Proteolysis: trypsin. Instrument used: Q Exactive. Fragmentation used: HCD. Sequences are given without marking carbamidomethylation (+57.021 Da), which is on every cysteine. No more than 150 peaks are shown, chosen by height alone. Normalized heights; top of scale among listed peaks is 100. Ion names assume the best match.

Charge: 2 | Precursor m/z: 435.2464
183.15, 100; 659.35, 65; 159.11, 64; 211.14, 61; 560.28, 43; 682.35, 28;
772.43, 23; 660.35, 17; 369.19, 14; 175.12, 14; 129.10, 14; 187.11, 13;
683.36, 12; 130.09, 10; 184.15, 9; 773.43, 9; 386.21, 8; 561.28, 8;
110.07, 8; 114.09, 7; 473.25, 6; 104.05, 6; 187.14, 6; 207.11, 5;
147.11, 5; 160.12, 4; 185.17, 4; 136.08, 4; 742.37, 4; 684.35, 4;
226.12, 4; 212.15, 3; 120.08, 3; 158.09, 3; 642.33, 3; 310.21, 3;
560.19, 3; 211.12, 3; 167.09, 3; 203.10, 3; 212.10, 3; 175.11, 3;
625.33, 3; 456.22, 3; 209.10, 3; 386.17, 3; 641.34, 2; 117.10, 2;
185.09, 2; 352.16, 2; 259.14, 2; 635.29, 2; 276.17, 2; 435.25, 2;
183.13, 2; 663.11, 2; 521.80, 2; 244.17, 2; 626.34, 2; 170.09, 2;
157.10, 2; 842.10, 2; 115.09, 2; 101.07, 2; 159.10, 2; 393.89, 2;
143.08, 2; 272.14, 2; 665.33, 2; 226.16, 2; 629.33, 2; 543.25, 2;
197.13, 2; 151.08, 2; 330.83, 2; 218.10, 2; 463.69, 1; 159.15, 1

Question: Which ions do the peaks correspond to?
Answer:
mz,ion
175.12,y1
386.21,y3
473.25,y4
560.28,y5
659.35,y6
772.43,y7
211.14,b2
310.21,b3
158.09,y1-NH3
272.14,y2-NH3
369.19,y3-NH3
456.22,y4-NH3
543.25,y5-NH3
641.34,y6-H2O
642.33,y6-NH3
183.15,a2
435.25,p(2+)
157.10,SP-CO internal
159.11,VS-CO internal
185.09,SP internal
187.11,VS internal
212.10,PN internal
386.17,SSPN internal
160.12,VS-CO internal M+1
184.15,a2 M+1
212.15,b2 M+1
561.28,y5 M+1
660.35,y6 M+1
773.43,y7 M+1

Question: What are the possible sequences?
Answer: {"PLVSSPNR": "99%"}